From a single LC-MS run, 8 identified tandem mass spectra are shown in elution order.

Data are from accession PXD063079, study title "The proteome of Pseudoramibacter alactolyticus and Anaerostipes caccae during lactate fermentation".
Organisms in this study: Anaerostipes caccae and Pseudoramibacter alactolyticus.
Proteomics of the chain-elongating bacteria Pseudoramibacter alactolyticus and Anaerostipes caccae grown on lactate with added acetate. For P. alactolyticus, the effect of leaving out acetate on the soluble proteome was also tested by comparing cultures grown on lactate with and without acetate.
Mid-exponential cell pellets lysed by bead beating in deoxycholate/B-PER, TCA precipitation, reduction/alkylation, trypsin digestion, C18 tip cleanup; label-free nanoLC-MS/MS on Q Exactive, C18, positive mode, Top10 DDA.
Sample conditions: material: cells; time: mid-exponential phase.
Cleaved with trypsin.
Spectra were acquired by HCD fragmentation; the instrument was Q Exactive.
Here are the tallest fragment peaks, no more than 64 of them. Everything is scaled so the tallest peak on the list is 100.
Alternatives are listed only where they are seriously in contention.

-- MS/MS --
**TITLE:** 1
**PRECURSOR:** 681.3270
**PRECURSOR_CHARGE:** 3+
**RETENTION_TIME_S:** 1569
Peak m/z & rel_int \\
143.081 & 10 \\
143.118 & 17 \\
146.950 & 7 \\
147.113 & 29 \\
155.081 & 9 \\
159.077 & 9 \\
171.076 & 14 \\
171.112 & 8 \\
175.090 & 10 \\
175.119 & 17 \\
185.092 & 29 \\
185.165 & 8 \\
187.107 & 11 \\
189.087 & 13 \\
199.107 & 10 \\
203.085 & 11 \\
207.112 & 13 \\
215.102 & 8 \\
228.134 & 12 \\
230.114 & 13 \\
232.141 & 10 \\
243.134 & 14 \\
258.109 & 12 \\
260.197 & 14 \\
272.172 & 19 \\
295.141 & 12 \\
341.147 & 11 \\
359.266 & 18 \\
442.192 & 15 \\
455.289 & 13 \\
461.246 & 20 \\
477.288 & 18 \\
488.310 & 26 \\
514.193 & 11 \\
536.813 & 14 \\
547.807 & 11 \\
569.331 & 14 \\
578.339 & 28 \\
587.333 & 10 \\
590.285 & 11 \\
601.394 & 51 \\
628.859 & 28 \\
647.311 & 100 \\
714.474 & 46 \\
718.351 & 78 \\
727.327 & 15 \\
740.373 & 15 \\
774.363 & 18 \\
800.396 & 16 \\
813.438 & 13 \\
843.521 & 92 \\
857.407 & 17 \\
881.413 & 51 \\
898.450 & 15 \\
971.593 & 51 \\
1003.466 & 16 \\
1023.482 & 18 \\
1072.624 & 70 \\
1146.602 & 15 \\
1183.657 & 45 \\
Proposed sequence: GTKTEQNLM(ox)AAYAGESQAR [probable, 90%]
Modified residues: oxidation on M9
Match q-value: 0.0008
Observed mass: 2040.959 Da
Order not fixed by the main ion series: G1-T2, K3-M9, S16-A18
Fragment annotation:
mz,ion
159.077,b2+
175.119,y1+
258.109,int(AGE)
461.246,y4+
590.285,y5+
647.311,y6+
718.351,y7+
881.413,y8+
1023.482,y10+

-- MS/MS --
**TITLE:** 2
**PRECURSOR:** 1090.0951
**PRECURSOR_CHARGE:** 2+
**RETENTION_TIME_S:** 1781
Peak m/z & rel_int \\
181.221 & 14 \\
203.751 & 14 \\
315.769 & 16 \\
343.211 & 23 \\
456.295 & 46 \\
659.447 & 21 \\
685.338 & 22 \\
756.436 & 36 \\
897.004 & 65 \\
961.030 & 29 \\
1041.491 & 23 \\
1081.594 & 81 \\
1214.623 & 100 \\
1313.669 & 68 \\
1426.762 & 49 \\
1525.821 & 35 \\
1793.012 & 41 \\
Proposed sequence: EEKPVAVLVGGTQDGKDLAPR [probable, 90%]
Modified residues: none
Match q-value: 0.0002
Observed mass: 2178.176 Da
Order not fixed by the main ion series: P4-A6, G10-D14, G15-D17, A19-R21
Fragment annotation:
mz,ion
343.211,y3+
456.295,y4+
756.436,y7+
897.004,y18++
961.030,y19++
1081.594,prec-NH3++
1214.623,y12+
1313.669,y13+
1426.762,y14+
1525.821,y15+
1793.012,y18+

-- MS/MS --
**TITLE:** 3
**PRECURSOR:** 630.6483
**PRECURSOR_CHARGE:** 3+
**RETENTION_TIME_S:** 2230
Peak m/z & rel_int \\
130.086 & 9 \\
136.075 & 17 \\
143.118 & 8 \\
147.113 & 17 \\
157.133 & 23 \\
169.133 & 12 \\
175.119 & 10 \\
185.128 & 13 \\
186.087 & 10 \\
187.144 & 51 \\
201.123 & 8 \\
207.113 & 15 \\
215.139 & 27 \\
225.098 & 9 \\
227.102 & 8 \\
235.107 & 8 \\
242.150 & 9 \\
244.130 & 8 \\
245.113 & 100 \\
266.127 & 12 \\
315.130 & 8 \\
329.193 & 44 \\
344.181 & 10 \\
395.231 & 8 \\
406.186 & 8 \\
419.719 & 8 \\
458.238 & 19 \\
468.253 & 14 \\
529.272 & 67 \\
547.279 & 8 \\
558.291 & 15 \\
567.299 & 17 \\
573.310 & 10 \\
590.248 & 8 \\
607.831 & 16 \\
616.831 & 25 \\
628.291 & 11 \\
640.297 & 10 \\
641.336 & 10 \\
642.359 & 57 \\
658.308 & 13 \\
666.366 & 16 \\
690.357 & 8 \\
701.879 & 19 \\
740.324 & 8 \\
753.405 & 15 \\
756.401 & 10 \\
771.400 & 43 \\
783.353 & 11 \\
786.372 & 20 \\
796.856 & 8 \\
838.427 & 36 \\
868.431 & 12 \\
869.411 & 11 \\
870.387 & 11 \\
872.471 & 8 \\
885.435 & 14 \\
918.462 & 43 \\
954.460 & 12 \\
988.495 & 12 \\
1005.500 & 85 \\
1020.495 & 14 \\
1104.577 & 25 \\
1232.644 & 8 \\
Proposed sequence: TLEEGQQVSFEIAEGPR [confident, 99%]
Modified residues: none
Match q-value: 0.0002
Observed mass: 1888.923 Da
Order not fixed by the main ion series: T1-L2, E4-Q6, G15-P16
Fragment annotation:
mz,ion
157.133,int(IA-CO)
175.119,y1+
185.128,int(IA)
186.087,int(GQ)
187.144,a2+
207.113,int(SF-CO)
215.139,b2+
235.107,int(SF)
315.130,int(EGQ)
329.193,y3+
344.181,b3+
458.238,y4+
529.272,y5+
640.297,b6-H2O+
642.359,y6+
658.308,b6+
771.400,y7+
786.372,b7+
885.435,b8+
918.462,y8+
954.460,b9-H2O+
1005.500,y9+
1104.577,y10+
1232.644,y11+

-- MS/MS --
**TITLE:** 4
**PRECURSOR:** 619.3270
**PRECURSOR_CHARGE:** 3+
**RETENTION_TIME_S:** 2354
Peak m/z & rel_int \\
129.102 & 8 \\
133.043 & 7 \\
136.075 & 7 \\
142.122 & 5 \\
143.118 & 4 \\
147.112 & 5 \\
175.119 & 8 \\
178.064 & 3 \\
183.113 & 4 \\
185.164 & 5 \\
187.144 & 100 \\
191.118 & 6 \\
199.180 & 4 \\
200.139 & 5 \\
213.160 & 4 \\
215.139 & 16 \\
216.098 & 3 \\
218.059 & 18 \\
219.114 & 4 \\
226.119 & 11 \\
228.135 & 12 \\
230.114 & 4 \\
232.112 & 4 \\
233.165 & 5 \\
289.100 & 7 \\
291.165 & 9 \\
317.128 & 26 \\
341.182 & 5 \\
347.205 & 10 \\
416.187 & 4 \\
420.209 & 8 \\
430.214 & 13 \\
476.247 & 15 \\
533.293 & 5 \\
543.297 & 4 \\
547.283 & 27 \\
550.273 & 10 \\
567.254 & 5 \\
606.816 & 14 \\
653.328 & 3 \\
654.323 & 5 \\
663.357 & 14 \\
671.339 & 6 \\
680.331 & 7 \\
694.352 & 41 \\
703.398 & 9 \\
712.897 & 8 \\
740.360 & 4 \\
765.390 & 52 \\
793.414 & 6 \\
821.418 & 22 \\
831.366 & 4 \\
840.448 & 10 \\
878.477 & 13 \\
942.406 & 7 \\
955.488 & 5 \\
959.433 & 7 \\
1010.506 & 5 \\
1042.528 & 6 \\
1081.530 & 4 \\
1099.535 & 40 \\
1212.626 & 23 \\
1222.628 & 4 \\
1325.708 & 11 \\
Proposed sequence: TIGC(cam)VLLGSDHGLIEGSK [confident, 99%]
Modified residues: carbamidomethylation on C4
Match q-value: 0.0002
Observed mass: 1854.959 Da
Order not fixed by the main ion series: T1-I2, G3-C4, G12-L13, G16-S17
Fragment annotation:
mz,ion
129.102,y1-H2O+
133.043,C(cam) immonium
147.112,y1+
185.164,int(VL-CO)
187.144,a2+
213.160,int(VL)
215.139,b2+
218.059,int(GC(cam))
291.165,y3+
317.128,int(GC(cam)V)
420.209,y4+
430.214,int(IGC(cam)V)
533.293,y5+
550.273,y11++
606.816,y12++
653.328,b13-H2O++
663.357,y13++
703.398,y7+
712.897,y14++
821.418,y16++
840.448,y8+
955.488,y9+
1042.528,y10+
1081.530,y11-H2O+
1099.535,y11+
1212.626,y12+
1325.708,y13+

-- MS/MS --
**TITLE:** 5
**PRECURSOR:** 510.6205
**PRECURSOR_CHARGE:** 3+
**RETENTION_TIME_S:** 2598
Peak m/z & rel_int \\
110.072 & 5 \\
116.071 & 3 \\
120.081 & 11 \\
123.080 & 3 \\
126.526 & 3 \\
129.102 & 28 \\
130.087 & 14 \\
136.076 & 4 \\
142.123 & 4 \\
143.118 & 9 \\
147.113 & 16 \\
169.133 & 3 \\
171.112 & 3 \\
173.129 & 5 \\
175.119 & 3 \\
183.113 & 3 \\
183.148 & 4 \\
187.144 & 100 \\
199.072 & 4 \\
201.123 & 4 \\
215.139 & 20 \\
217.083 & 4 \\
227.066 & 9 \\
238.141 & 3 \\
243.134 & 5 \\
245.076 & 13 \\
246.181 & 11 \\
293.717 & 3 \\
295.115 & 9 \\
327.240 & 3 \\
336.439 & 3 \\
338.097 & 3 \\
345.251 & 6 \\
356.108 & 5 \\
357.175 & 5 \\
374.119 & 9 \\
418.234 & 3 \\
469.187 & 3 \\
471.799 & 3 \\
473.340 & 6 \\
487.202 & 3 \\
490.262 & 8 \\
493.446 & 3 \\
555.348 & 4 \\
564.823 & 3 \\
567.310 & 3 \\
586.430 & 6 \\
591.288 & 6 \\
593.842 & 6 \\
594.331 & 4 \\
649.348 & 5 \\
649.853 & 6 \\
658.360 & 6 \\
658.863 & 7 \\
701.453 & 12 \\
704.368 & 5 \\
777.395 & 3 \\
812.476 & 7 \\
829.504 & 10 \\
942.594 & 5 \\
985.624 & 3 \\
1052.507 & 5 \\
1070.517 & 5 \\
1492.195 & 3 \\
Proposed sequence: TLEDELQDLKVVK [confident, 99%]
Modified residues: none
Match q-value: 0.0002
Observed mass: 1528.840 Da
Order not fixed by the main ion series: T1-L2, D4-E5
Fragment annotation:
mz,ion
129.102,y1-H2O+
130.087,y1-NH3+
147.113,y1+
173.129,y3++
187.144,a2+
215.139,b2+
217.083,int(ED-CO)
227.066,int(ED-H2O)
243.134,int(LE)
245.076,int(ED)
246.181,y2+
293.717,y5++
327.240,y3-H2O+
345.251,y3+
356.108,int(EDE-H2O)
357.175,int(LQD)
374.119,int(EDE)
471.799,y8++
473.340,y4+
487.202,int(LEDE)
586.430,y5+
593.842,y10++
649.348,y11-H2O++
649.853,y11-NH3++
658.360,y11++
658.863,y11++ 13C
701.453,y6+
812.476,y7-NH3+
829.504,y7+
942.594,y8+

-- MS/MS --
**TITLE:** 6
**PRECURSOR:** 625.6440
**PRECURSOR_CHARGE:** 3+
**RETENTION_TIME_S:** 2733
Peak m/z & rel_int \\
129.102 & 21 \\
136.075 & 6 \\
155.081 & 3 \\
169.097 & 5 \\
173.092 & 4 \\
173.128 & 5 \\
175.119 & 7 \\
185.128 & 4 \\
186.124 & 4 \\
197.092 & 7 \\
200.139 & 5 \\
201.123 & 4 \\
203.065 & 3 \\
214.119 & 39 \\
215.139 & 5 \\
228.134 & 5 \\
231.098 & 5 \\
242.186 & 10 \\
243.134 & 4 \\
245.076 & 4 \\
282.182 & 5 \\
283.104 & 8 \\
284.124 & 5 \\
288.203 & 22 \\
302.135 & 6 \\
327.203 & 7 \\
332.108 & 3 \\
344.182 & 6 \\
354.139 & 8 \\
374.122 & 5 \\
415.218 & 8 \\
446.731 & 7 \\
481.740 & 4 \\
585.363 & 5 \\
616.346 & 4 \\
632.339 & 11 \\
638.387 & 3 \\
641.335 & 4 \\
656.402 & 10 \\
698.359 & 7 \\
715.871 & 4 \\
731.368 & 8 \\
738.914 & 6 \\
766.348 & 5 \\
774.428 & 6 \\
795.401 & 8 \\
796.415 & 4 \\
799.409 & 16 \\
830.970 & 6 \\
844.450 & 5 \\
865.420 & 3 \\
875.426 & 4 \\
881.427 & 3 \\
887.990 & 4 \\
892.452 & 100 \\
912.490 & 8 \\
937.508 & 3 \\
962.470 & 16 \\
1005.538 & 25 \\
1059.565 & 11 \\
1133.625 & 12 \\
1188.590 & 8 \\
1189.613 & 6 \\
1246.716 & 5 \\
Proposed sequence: ISDEELEFITGHTDIR [confident, 99%]
Modified residues: none
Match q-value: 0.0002
Observed mass: 1873.910 Da
Order not fixed by the main ion series: D3-E4, E5-L6, H12-D14
Fragment annotation:
mz,ion
173.128,a2+
175.119,y1+
201.123,b2+
288.203,y2+
641.335,y5+
698.359,y6+
715.871,y12++
799.409,y7+
881.427,y15++
912.490,y8+
1059.565,y9+
1188.590,y10+

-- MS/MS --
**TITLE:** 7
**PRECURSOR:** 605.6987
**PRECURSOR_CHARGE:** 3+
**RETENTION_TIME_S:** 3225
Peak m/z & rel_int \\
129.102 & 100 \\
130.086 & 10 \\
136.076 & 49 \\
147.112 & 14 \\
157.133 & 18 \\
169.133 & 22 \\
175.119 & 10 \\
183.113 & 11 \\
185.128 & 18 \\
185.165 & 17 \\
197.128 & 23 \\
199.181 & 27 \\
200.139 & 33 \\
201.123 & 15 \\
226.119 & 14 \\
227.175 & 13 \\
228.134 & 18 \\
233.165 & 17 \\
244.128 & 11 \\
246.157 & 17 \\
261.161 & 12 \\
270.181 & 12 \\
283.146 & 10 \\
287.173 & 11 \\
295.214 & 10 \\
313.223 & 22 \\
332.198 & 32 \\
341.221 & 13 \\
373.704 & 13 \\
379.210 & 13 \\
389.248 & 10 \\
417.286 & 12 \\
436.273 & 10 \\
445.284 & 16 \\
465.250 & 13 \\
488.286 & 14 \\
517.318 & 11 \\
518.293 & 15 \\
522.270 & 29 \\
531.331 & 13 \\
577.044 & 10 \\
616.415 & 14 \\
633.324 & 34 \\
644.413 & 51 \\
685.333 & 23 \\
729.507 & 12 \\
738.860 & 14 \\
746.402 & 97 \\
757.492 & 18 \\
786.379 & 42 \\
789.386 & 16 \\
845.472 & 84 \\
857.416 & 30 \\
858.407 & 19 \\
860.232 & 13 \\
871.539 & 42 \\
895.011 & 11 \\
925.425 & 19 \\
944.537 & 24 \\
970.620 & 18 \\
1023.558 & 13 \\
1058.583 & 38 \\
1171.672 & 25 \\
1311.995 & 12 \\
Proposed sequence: AKLAFIINVVLDENKK [confident, 98%]
Modified residues: none
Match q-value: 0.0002
Observed mass: 1814.074 Da
Order not fixed by the main ion series: A1-K2, A4-F5, N14-K15
Fragment annotation:
mz,ion
129.102,y1-H2O+
130.086,y1-NH3+
147.112,y1+
157.133,int(LA-CO)
183.113,b2-NH3+
185.128,int(LA)
199.181,int(II-CO)
200.139,b2+
227.175,int(II)
228.134,int(IN)
233.165,int(FI-CO)
261.161,int(FI)
295.214,b3-H2O+
313.223,b3+
332.198,int(LAF)
341.221,int(IIN)
373.704,y6++
389.248,y3+
436.273,b8++
488.286,int(FIIN)
518.293,y4+
531.331,b5+
616.415,a6+
633.324,y5+
644.413,b6+
746.402,y6+
757.492,b7+
845.472,y7+
871.539,b8+
944.537,y8+
970.620,b9+
1058.583,y9+
1171.672,y10+

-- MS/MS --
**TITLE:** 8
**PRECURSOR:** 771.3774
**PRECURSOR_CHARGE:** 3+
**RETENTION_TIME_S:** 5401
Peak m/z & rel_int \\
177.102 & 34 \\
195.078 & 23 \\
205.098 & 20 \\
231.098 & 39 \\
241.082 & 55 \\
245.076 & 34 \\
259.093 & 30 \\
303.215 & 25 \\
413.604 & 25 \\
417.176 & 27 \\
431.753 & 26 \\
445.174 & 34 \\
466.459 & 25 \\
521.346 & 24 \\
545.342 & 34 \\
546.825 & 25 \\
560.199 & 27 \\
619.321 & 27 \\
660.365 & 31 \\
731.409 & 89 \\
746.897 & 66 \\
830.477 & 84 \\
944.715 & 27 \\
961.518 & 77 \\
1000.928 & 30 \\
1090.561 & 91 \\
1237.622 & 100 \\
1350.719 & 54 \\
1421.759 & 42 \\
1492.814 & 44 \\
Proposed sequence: EEGFDEIAALFEMVADIEKR [confident, 99%]
Modified residues: none
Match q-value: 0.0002
Observed mass: 2311.110 Da
Order not fixed by the main ion series: G3-I7, I17-E18, K19-R20
Fragment annotation:
mz,ion
177.102,int(GF-CO)
205.098,int(GF)
231.098,a2+
241.082,b2-H2O+
245.076,int(DE)
259.093,b2+
303.215,y2+
445.174,b4-H2O+
545.342,y4+
560.199,b5-H2O+
619.321,y10++
660.365,y5+
731.409,y6+
746.897,y13++
830.477,y7+
961.518,y8+
1090.561,y9+
1237.622,y10+
1350.719,y11+
1421.759,y12+